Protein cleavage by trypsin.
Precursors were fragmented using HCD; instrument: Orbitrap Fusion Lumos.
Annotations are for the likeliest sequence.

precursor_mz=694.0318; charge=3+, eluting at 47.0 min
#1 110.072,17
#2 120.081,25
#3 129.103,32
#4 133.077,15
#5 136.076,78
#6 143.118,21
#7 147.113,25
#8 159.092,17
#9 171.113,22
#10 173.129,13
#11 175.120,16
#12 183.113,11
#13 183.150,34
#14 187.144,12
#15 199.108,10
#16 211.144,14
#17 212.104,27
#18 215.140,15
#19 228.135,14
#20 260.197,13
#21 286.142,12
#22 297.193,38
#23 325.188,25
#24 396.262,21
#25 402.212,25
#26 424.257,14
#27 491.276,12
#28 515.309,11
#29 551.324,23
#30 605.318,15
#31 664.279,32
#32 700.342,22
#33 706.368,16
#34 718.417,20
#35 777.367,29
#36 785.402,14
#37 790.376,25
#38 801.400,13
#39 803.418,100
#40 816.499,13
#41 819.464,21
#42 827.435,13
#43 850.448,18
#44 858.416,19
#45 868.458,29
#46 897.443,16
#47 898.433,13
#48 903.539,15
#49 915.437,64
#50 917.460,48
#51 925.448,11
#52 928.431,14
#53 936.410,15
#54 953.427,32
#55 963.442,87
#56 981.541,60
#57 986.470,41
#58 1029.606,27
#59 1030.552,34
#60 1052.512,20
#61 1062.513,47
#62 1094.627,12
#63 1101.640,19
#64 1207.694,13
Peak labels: 175.120 (y1), 700.342 (y6), 801.400 (y7), 858.416 (y8), 915.437 (y9), 986.470 (y10), 868.458 (b8), 981.541 (b9), 491.276 (b9++), 1094.627 (b10), 850.448 (b8-H2O), 827.435 (b17-H2O++), 120.081 (imm. F), 136.076 (imm. Y)
Best hit: EEGSRPLVLIAGGTGFSYAR 90%
PTMs: none | Elemental formula: C92H146N26O29 | Mass error: -0.6 ppm | Intensity explained: 26% | Bond coverage: 8 of 19 | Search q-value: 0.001 | Precursor neutral mass: 2079.074 Da